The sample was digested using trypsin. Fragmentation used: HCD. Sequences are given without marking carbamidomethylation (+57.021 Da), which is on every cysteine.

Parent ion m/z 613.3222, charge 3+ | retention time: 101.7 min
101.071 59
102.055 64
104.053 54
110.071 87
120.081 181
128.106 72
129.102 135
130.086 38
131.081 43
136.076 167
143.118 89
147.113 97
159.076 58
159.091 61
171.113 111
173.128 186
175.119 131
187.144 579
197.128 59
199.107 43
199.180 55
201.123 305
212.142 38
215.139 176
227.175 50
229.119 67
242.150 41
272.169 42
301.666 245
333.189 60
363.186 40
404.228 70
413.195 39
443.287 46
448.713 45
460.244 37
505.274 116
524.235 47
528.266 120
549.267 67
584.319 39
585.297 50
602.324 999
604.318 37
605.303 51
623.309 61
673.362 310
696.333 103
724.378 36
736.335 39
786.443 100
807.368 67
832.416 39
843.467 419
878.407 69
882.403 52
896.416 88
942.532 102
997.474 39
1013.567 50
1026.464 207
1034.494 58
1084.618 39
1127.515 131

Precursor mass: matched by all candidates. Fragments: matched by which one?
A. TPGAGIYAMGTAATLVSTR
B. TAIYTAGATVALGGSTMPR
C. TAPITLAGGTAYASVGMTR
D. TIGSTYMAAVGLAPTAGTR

D, peptide TIGSTYMAAVGLAPTAGTR. The matched b and y ions number 3 for A, 2 for B, 1 for C and 16 for D.

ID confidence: 99%
Annotated peaks: 104.05 M immonium, 131.08 internal-GT-CO, 136.08 Y immonium, 143.12 internal-IG-CO, 159.08 internal-GT, 171.11 internal-IG, 175.12 y1+, 187.14 a2+, 197.13 b2-H2O+, 199.11 internal-PT, 215.14 b2+, 242.15 internal-AAV, 301.67 y6++, 333.19 y3+, 404.23 y4+, 460.24 b5+, 505.27 y5+, 584.32 y6-H2O+, 585.30 y6-NH3+, 602.32 y6+, 605.30 b6-H2O+, 623.31 b6+, 673.36 y7+, 736.34 b7-H2O+, 786.44 y8+, 807.37 b8-H2O+, 843.47 y9+, 878.41 b9-H2O+, 896.42 b9+, 942.53 y10+, 1013.57 y11+, 1034.49 b11-H2O+, 1084.62 y12+